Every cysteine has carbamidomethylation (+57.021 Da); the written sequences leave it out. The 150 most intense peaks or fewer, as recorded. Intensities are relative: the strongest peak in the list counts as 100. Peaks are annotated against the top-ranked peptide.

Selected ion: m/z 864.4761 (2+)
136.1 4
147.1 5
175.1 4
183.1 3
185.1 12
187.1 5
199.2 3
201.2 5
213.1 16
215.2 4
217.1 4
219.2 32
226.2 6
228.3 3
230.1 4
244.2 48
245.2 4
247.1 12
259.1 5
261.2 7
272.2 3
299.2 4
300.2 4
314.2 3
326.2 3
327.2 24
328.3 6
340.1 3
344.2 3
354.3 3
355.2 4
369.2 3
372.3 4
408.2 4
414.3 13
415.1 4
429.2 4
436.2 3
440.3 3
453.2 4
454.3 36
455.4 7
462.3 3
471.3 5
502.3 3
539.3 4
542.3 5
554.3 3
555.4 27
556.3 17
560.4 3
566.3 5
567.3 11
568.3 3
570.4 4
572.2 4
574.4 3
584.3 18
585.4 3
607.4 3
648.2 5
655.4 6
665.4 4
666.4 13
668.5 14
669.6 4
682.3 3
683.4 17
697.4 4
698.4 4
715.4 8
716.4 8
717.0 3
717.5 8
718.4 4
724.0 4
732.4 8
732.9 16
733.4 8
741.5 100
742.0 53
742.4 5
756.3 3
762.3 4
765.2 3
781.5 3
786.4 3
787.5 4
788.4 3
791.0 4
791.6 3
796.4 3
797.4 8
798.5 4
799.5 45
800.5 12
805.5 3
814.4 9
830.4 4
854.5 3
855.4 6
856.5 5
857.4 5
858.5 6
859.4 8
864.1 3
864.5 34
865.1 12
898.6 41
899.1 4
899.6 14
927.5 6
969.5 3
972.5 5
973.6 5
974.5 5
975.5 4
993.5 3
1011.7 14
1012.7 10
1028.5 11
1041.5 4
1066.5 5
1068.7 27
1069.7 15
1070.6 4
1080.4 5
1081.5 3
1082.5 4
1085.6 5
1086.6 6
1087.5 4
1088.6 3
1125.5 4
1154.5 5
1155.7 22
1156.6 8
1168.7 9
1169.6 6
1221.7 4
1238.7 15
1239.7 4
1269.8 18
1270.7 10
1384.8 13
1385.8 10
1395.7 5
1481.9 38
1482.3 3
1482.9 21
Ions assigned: 147.1: y_1; 244.2: y_2; 454.3: y_4; 555.4: y_5; 668.5: y_6; 799.5: y_7; 898.6: y_8; 1011.7: y_9; 1068.7: y_10; 1155.7: y_11; 1269.8: y_12; 1384.8: y_13; 1481.9: y_14; 741.5: y_14²⁺; 247.1: b_2; 344.2: b_3; 830.4: b_8; 226.2: y_2-H2O; 781.5: y_7-H2O; 326.2: b_3-H2O; 219.2: a_2; 455.4: y_4 13C; 669.6: y_6 13C; 800.5: y_7 13C; 1012.7: y_9 13C; 1069.7: y_10 13C; 1270.7: y_12 13C; 1385.8: y_13 13C
Match: FVPDNSGLVMITPLPK - very high
Elemental formula: C80H130N18O22S
Matched intensity: 43%
Bond coverage: 13 of 15
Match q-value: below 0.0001
From protein: Thrombospondin (Nmar_1325, A9A2I2)
Precursor neutral mass: 1726.938 Da
Residues the ladder does not order: F1-V2, P13-L14

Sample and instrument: Source organism: Nitrosopumilus maritimus SCM1. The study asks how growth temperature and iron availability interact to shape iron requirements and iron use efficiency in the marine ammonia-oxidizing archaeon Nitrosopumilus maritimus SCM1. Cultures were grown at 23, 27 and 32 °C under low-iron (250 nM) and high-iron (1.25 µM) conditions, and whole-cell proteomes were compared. Protein cleavage by trypsin. Mass spectrometer: Orbitrap Fusion. Low-resolution MS/MS; allow 0.5 m/z on fragment masses.